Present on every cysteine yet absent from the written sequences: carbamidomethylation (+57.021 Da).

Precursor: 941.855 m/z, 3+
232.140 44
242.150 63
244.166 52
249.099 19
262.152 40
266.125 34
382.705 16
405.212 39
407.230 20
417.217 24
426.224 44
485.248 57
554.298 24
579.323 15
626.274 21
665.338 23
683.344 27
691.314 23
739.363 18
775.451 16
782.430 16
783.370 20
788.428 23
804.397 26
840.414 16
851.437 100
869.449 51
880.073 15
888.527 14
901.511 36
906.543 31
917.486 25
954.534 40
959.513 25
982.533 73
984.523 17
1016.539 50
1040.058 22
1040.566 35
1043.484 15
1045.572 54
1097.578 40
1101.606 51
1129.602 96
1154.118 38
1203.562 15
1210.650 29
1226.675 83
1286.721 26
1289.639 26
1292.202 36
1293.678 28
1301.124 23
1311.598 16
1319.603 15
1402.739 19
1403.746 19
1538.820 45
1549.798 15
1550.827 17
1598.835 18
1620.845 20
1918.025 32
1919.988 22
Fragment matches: 851.44 (y14-H2O^2) | 1045.57 (y8) | 262.15 (y2) | 266.13 (b2) | 1918.03 (y16) | 906.54 (b8) | 1289.64 (y10) | 804.40 (y6) | 959.51 (y16^2) | 917.49 (y7) | 691.31 (y5) | 1620.85 (y13) | 249.10 (b2-NH3) | 1403.75 (y11 M+1) | 1402.74 (y11) | 775.45 (b7-H2O) | 1549.80 (y12) | 579.32 (b5) | 888.53 (b8-H2O)
Best match: HQTLVLTLPTVAFLEDKLLWQDSR
How sure: near certain, 99%
Chemical formula: C130H207N33O37
Calculated mass: 2822.5331 Da
Bonds covered: 12 of 23
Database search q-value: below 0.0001
Precursor neutral mass: 2822.543 Da

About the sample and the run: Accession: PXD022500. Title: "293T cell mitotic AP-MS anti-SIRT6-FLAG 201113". Sample source (organism): Homo sapiens. Sample conditions: strain: HEK293T; material: cells; treatment: paclitaxel (mitotic arrest); time: mitosis; medium: DMEM with 10% fetal bovine serum; extract: anti-FLAG immunoprecipitation, in-gel digest. Proteolysis was carried out with trypsin. Fragmentation by HCD; spectra measured on Q Exactive HF.